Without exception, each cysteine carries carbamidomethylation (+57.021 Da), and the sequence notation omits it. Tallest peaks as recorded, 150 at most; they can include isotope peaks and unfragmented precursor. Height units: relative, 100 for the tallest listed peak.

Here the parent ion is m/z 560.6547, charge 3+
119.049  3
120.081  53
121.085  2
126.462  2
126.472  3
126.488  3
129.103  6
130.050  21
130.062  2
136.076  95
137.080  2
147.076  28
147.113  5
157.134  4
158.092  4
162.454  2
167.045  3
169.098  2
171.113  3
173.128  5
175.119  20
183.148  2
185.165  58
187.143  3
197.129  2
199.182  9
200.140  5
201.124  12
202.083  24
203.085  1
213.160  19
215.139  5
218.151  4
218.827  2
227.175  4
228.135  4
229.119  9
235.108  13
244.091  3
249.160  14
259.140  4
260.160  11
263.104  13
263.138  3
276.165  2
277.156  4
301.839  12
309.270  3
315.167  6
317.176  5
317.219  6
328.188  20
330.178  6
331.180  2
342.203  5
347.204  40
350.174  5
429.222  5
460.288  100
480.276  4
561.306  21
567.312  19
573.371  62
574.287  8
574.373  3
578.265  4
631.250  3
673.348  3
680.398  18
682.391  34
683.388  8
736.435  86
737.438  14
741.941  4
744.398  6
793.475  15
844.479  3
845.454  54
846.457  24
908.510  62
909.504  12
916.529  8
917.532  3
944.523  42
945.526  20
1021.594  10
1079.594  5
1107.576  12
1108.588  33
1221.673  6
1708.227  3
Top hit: TPLRVDYVYLLATR
Reliability: confident, 98%
Modified residues: none; Formula: C78H126N20O21; Calculated mass: 1678.9406 Da; Error: +1.0 ppm; Explained intensity: 52%; Bond coverage: 8 of 13; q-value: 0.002; Protein match: DNA-directed RNA polymerases I, II, and III subunit RPABC3 (SMACR_03803, A0A8S9A3M8); Residues: 137-150; Taxon: Sordaria macrospora; Observed mass: 1678.942 Da; Peptide ends: one end was not made by the enzyme; Order not fixed by the main ion series: T1-D6
Peaks accounted for: y4 = 460.288 | immonium Y = 136.076 | y6 = 736.435 | y5 = 573.371 | b7 = 845.454 | b8 = 944.523 | y3 = 347.204 | b6 = 682.391 | b7 M+1 = 846.457 | b8 M+1 = 945.526 | y1 = 175.119 | int. YL-CO = 249.160 | y6 M+1 = 737.438 | b9 = 1107.576 | int. LL-CO = 199.182 | a8 = 916.529 | b6 M+1 = 683.388 | y3-NH3 = 330.178 | a9 = 1079.594 | int. YL = 277.156 | y1-NH3 = 158.092 | y2-NH3 = 259.140 | int. LL = 227.175 | int. YV = 263.138 | y5 M+1 = 574.373 | a2 = 171.113 | a8 M+1 = 917.532 | y2 = 276.165 | immonium Y M+1 = 137.080 | y3-NH3 M+1 = 331.180

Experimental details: Species of origin: Sordaria macrospora. Conditions of this sample: strain: R19027 (wild type); genotype: wild type; genome: PRJNA391581; material: mycelium; time: 7 days; medium: BMM liquid medium; method: trypsin digestion, pH 8. Peptides were generated by digestion with trypsin.